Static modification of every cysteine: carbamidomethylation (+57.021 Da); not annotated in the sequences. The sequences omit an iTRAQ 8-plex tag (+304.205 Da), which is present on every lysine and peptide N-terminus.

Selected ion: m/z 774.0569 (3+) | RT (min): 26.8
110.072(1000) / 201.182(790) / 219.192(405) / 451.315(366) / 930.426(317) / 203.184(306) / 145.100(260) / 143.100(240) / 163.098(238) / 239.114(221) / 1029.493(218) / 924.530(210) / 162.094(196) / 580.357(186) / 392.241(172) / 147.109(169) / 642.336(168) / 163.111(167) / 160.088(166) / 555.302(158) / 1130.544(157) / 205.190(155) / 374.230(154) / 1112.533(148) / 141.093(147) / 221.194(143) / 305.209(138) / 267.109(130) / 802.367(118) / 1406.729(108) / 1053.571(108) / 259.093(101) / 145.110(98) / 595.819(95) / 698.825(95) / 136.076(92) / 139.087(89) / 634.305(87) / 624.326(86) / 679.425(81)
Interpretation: SYSCQVTHEGSTVEK
Assignment confidence: 0.99
PTMs: only the fixed ones
Intensity explained: 53%
Order not shown by the fragments: G10-T12
Annotation:
m/z 110.07: immonium H
m/z 451.32: y1
m/z 930.43: b5
m/z 239.11: internal TH
m/z 1029.49: b6
m/z 924.53: y6
m/z 580.36: y2
m/z 392.24: b1
m/z 642.34: b3
m/z 555.30: b2
m/z 1130.54: b7
m/z 1112.53: b7-H2O
m/z 305.21: tag ion
m/z 267.11: internal HE
m/z 802.37: b4
m/z 1053.57: y7
m/z 595.82: y8++
m/z 698.83: b9++
m/z 136.08: immonium Y
m/z 634.31: b8++
m/z 624.33: b3-H2O
m/z 679.43: y3

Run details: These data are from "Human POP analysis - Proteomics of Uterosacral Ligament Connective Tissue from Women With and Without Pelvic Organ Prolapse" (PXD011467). Source species: Homo sapiens. Sample details: material: uterosacral ligament connective tissue. Digestion was done with trypsin. Measurements were performed with Q Exactive as the instrument.